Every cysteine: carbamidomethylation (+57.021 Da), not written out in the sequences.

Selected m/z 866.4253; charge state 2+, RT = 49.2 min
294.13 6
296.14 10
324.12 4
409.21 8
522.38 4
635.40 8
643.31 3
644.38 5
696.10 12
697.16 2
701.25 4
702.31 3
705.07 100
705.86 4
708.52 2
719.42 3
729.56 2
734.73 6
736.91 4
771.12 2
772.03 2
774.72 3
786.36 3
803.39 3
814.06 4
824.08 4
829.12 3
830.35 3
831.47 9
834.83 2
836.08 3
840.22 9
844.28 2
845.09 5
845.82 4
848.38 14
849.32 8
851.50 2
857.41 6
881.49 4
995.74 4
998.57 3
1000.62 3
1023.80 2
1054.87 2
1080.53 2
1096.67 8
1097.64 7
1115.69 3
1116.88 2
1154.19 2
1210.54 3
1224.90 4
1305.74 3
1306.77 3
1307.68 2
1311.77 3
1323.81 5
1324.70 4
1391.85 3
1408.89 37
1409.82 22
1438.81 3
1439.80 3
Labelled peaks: 294.13 (y2), 409.21 (y3), 522.38 (y4), 635.40 (y5), 734.73 (y6), 881.49 (y7), 995.74 (y8), 1096.67 (y9), 1224.90 (y10), 1311.77 (y11), 1408.89 (y12), 705.07 (y12(2+)), 324.12 (b2), 851.50 (b7), 998.57 (b8), 1210.54 (b10), 1323.81 (b11), 1438.81 (b12), 1391.85 (y12-NH3), 696.10 (y12-H2O(2+)), 719.42 (b6-H2O), 1080.53 (b9-NH3), 1305.74 (b11-H2O), 296.14 (a2), 1324.70 (b11 M+1), 1409.82 (y12 M+1), 1439.80 (b12 M+1)
Candidates:
* CYPSQTNFVLIDFK (confidence 99%)
Elemental formula: C80H118N18O23S | Theoretical neutral mass: 1730.8338 Da | Error: +1.3 ppm | Explained intensity: 65% | Bonds covered: 11 of 13 | Source protein: Histidinol-phosphate aminotransferase (hisC, P17731) | Taxon: Bacillus subtilis | Observed mass: 1730.836 Da

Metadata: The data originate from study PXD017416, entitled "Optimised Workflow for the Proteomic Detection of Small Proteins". The specimen is from Bacillus subtilis subsp. subtilis str. 168. Proteolytic enzyme: trypsin. Precursors were fragmented using CID. Fragments were measured at unit resolution, so match them within 0.5 m/z.